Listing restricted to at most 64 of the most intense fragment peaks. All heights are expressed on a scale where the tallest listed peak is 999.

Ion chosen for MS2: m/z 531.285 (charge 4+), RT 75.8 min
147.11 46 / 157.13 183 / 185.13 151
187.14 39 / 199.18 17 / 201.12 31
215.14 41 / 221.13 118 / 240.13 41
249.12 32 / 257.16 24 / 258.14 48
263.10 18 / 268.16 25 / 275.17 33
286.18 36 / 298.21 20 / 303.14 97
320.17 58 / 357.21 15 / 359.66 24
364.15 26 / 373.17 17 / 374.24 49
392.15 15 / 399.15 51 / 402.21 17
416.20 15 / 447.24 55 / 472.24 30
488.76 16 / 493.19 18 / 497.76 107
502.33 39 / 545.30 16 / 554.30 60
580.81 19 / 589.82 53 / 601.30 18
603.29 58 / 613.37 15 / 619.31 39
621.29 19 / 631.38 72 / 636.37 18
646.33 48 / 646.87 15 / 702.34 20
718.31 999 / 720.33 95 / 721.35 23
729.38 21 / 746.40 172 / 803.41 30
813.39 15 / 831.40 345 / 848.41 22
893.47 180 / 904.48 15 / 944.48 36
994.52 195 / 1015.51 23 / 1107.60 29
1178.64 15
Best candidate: YRPDADILALTFDEKVQK - 0.99
Mods: none; Theoretical neutral mass: 2121.1106 Da; Share of listed intensity explained: 89%; Bonds covered: 14 of 17; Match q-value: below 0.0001; Protein match: Pyruvate kinase (pyk, A0AAX1K3G1); Location: 419-436; Protein's organism: Streptococcus mutans; Observed mass: 2121.111 Da; Order not shown by the fragments: Y1-R2, P3-A5
Ion assignments: y1 (147.11), y2 (275.17), y3 (374.24), y4 (502.33), y5 (631.38), y6 (746.40), y7 (893.47), y7++ (447.24), y8 (994.52), y8++ (497.76), y9 (1107.60), y9++ (554.30), y10 (1178.64), y10++ (589.82), b2 (320.17), b5 (603.29), b6 (718.31), b6++ (359.66), b7 (831.40), b7++ (416.20), b8 (944.48), b9 (1015.51), y2-H2O (257.16), y2-NH3 (258.14), y3-NH3 (357.21), y6-NH3 (729.38), y8-H2O++ (488.76), y9-H2O++ (545.30), y10-H2O++ (580.81), b2-NH3 (303.14), b7-H2O (813.39), a7 (803.41), internal LA-CO (157.13), internal LA (185.13), internal LT-CO (187.14), internal LT (215.14), internal TF-CO (221.13), internal TF (249.12), internal FD (263.10), internal ALT-H2O (268.16), internal ALT (286.18), internal ILA (298.21), internal TFD (364.15), internal DEK (373.17), internal FDE (392.15), internal PDAD (399.15), internal DEKV (472.24), internal TFDE (493.19)

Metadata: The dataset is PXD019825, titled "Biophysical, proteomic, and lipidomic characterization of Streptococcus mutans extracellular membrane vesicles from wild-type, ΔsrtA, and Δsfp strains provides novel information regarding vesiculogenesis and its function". Taxonomy: Streptococcus mutans serotype C. Conditions of this sample: material: cytoplasmic membrane; medium: Terleckyj defined medium; genotype: wild type. Digested with trypsin. Spectrometer: Q Exactive HF.